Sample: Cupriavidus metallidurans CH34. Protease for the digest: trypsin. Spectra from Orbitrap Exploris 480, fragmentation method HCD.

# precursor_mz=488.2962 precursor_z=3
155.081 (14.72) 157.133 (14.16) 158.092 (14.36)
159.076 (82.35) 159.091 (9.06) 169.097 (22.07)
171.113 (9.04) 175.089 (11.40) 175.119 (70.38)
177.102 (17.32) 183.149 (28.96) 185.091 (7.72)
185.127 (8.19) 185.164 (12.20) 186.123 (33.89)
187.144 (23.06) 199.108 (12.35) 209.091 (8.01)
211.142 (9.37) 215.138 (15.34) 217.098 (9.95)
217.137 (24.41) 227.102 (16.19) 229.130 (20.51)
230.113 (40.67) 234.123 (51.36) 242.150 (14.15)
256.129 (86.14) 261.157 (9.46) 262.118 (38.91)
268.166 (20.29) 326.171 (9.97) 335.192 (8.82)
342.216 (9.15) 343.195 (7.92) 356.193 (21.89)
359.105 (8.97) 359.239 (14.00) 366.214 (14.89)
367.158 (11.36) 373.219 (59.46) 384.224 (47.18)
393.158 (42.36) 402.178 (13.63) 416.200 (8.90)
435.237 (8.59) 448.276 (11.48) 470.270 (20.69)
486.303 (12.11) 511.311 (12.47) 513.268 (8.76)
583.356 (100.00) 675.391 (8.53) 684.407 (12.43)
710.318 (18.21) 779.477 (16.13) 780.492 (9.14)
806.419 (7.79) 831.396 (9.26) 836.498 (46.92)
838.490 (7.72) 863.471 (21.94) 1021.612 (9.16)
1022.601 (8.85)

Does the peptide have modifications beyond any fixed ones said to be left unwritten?
Yes, as follows: carbamidomethylation on K6.

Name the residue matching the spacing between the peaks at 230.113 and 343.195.
The gap is 113.082, which matches leucine or isoleucine (L/I), residue mass 113.084.

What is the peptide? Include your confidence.
TGAIVK(cam)GPVPLPTR
Posterior probability: 90%

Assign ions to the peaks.
158.092: y1-NH3
159.076: b2
175.119: y1
230.113: b3
242.150: internal GAI
342.216: internal VK(cam)G
343.195: b4
356.193: y3-NH3
373.219: y3
486.303: y4
511.311: y9++
583.356: y5
684.407: b7
779.477: y7
836.498: y8
1021.612: y9

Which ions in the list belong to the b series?
b2, b3, b4 and b7.